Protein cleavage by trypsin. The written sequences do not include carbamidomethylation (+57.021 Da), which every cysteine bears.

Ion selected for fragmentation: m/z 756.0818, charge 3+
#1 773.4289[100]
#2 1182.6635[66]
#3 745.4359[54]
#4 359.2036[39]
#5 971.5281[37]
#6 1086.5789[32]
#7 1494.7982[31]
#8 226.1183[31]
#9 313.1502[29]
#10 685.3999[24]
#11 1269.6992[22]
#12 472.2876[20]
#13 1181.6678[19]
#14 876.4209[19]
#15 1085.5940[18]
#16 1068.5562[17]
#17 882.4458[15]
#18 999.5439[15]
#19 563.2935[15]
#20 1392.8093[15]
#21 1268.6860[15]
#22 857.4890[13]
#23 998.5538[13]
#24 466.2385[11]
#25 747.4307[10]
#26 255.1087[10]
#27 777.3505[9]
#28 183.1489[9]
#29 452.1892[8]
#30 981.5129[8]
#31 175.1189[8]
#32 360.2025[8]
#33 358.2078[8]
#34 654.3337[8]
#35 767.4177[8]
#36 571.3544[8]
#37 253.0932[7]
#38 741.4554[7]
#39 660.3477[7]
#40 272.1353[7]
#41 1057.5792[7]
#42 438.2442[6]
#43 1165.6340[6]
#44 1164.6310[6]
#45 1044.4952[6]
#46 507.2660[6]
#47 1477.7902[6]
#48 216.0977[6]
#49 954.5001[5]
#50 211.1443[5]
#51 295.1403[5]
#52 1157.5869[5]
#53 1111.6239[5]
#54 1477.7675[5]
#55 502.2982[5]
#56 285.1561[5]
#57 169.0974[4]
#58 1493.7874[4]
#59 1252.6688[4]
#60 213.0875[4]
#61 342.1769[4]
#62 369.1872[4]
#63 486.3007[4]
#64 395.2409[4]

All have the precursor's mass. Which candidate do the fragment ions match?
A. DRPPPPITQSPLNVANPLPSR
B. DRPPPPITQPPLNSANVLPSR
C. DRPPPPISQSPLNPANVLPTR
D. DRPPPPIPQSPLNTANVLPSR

The answer is D, DRPPPPIPQSPLNTANVLPSR. How many b and y ions does each candidate match? 10 for A, 12 for B, 9 for C and 17 for D.

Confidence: 0.99
Peaks accounted for:
- y1, 175.1189
- y3, 359.2036
- y4, 472.2876
- y5, 571.3544
- y6, 685.3999
- y8, 857.4890
- y9, 971.5281
- y11, 1181.6678
- y12, 1268.6860
- y14, 1493.7874
- b2, 272.1353
- b3, 369.1872
- b4, 466.2385
- b5, 563.2935
- b6, 660.3477
- b7, 773.4289
- b9, 998.5538
- y3-NH3, 342.1769
- y9-NH3, 954.5001
- b2-NH3, 255.1087
- b9-NH3, 981.5129
- b10-NH3, 1068.5562
- b11-H2O, 1164.6310
- a4, 438.2442
- a7, 745.4359
- int(PI-CO), 183.1489
- int(PI), 211.1443
- int(PQ), 226.1183
- int(ANV), 285.1561
- int(PQS-H2O), 295.1403
- int(PQS), 313.1502
- b11-H2O M+1, 1165.6340
- y12 M+1, 1269.6992
Further peaks fit a co-eluting peptide: SAGDNSVDLFFANR (2+, m/z 756.86): b3 216.0977, y4 507.2660, y5 654.3337, y6 767.4177, y7 882.4458